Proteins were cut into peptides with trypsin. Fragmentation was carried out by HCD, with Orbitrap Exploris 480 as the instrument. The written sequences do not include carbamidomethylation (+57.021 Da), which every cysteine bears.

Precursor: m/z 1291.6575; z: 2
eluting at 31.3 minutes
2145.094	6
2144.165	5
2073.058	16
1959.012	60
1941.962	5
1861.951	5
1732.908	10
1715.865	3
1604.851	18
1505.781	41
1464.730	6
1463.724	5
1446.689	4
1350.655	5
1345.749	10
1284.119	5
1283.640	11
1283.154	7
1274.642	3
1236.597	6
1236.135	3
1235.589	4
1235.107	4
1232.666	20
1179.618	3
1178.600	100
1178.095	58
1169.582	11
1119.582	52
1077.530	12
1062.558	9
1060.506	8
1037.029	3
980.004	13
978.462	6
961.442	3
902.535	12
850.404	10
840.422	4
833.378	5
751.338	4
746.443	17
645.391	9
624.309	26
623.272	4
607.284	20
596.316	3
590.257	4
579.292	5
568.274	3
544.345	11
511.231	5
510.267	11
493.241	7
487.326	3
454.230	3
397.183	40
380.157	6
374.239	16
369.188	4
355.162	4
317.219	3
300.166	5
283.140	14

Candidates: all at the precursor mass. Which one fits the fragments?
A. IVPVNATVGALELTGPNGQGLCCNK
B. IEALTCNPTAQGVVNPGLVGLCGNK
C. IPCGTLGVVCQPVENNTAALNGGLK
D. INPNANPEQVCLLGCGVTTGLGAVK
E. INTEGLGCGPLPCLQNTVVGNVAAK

D, namely INPNANPEQVCLLGCGVTTGLGAVK.

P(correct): 99%
Matched peaks:
283.140  internal-PNA
317.219  y3
355.162  internal-PEQ
374.239  y4
397.183  internal-NPNA
454.230  internal-PEQV
487.326  y5
493.241  b5-NH3
510.267  b5
544.345  y6
596.316  a6
607.284  b6-NH3
624.309  b6
645.391  y7
746.443  y8
833.378  b8-NH3
850.404  b8
902.535  y10
961.442  b9-NH3
978.462  b9
980.004  y19^2+
1037.029  y20^2+
1060.506  b10-NH3
1062.558  y11
1077.530  b10
1119.582  y12
1169.582  y23-NH3^2+
1178.095  y23^2+
1178.600  y23^2+ isotope
1232.666  y13
1235.107  y24^2+
1283.154  prec-NH3^2+
1345.749  y14
1350.655  b12
1446.689  b13-NH3
1463.724  b13
1464.730  b13 isotope
1505.781  y15
1604.851  y16
1715.865  y17-NH3
1732.908  y17
1861.951  y18
1941.962  y19-NH3
1959.012  y19
2073.058  y20